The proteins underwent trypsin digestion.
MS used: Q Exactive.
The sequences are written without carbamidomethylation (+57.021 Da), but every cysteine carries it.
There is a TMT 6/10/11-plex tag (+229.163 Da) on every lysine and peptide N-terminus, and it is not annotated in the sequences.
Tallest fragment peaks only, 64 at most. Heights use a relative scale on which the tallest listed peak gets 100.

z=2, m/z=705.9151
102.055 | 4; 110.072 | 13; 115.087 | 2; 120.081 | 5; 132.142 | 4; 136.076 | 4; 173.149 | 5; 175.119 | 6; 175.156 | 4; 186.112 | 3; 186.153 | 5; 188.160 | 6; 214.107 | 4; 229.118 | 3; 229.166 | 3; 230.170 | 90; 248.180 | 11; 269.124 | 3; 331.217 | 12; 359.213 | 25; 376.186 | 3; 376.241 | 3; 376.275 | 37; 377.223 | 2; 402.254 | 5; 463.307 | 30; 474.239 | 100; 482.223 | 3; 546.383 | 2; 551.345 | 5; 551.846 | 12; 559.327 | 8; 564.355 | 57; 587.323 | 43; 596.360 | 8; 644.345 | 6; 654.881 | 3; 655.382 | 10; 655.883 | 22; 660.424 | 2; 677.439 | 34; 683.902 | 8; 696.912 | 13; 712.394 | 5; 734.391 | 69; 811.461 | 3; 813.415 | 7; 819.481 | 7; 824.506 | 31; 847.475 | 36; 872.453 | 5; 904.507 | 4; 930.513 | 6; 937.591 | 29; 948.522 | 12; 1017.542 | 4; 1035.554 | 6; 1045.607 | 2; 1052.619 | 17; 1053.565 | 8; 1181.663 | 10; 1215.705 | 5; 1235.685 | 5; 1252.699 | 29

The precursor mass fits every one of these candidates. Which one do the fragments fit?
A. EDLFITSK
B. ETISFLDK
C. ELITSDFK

Pick A, EDLFITSK. How many b and y ions does each candidate match? 14 for A, 4 for B and 4 for C.

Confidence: 99%
Ion assignments:
ion	m/z
imm E	102.055
imm F	120.081
internal DL	229.118
tag ion	230.170
a1	331.217
b1	359.213
internal DLF	376.186
y1	376.275
y2	463.307
b2	474.239
a3	559.327
y3	564.355
b3	587.323
y4	677.439
parent-H2O^2	696.912
b4	734.391
a5	819.481
y5	824.506
b5	847.475
b6-H2O	930.513
y6	937.591
b6	948.522
b7-H2O	1017.542
b7	1035.554
y7	1052.619